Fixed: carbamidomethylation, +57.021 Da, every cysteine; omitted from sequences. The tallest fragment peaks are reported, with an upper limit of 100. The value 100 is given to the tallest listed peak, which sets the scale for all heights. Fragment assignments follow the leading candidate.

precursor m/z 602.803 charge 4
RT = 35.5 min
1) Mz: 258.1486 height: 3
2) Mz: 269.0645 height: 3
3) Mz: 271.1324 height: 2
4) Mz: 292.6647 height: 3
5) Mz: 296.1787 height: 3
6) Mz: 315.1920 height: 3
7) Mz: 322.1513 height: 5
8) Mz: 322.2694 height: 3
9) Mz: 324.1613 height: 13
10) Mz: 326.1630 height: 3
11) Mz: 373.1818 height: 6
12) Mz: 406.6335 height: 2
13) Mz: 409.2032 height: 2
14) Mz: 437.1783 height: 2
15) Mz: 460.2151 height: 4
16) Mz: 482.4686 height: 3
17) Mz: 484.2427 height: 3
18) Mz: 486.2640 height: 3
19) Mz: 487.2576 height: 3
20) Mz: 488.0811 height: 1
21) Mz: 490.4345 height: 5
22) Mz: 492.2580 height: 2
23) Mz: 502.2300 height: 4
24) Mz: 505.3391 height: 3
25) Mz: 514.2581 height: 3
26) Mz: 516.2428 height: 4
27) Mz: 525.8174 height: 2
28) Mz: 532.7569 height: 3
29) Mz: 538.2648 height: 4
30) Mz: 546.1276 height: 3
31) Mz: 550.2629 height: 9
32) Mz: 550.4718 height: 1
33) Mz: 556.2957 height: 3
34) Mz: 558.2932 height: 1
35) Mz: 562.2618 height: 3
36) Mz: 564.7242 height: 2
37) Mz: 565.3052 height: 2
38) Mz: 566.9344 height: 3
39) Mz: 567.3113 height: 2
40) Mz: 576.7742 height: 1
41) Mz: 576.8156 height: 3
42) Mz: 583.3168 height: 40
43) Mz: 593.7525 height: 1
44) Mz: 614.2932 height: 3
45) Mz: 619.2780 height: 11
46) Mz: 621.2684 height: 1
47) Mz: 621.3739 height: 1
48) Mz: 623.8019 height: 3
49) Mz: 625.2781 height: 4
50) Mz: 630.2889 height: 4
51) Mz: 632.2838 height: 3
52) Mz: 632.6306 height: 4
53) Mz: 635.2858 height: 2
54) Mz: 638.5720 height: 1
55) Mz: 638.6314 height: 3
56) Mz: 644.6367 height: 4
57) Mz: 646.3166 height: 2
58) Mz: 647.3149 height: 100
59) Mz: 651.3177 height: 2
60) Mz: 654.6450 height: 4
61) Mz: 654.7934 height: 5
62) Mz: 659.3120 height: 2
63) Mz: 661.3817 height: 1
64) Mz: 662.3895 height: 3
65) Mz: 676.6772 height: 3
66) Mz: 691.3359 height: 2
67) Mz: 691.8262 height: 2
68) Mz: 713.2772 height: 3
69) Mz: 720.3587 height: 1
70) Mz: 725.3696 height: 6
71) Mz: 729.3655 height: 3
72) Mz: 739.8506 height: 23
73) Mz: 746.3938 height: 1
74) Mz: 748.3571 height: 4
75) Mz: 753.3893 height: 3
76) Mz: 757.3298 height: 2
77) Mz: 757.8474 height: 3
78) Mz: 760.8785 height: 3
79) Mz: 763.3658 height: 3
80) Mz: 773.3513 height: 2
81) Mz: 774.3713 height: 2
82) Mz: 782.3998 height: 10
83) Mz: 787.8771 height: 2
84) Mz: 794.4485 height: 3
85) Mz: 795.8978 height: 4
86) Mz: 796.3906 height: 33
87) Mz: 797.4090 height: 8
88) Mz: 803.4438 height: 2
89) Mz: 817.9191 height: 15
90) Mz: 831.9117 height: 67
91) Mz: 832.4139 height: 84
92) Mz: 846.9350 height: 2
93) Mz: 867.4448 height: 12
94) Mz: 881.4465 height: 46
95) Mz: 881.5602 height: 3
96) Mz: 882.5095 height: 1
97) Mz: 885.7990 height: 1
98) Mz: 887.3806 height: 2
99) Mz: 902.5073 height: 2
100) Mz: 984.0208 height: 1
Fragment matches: 322.1513 is y2+ +M[+15.9949]R; 437.1783 is y3+ +D; 550.2629 is y4+ +L; 647.3149 is y5+ +P; 324.1613 is y5++; 725.3696 is y19+++; 713.2772 is b6+; 619.2780 is b10++; 654.7934 is b11++ +A; 739.8506 is b13++ +IG; 796.3906 is b14++ +L; 831.9117 is b15++ +A; 881.4465 is b16++ +V; 373.1818 is y3-CH4SO+; 486.2640 is y4-CH4SO+; 583.3168 is y5-CH4SO+; 630.2889 is y5-NH3+; 729.3655 is y6-NH3+; 787.8771 is b14-NH3++; 567.3113 is internal PDAIGL; 832.4139 is b15++ iso1
Proposed peptides:
* AYYDAERRPDAIGLAVPLDM[+15.9949]R - 99%
Modifications: oxidation on M20
Formula: C105H166N30O33S
Monoisotopic mass: 2407.1954 Da
Source protein: Portal protein (11, Q9B0B0)
Species: Mycobacterium phage
Measured neutral mass: 2407.183 Da
Residues the ladder does not order: A1-Y2, Y3-E6, R7-D10, I12-G13, M20-R21

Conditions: Sampled organism(s): Mycobacterium phage Bxb1. Highly purified mycobacteriophage Bxb1 particles were digested to identify the proteins associated with the phage particle. A single run of purified phage particles was analysed. Recorded for this sample: material: purified phage particles; extract: SDS lysate, S-trap tryptic digest. The protein sample was treated with trypsin for digestion. Acquisition was done on timsTOF Pro 2.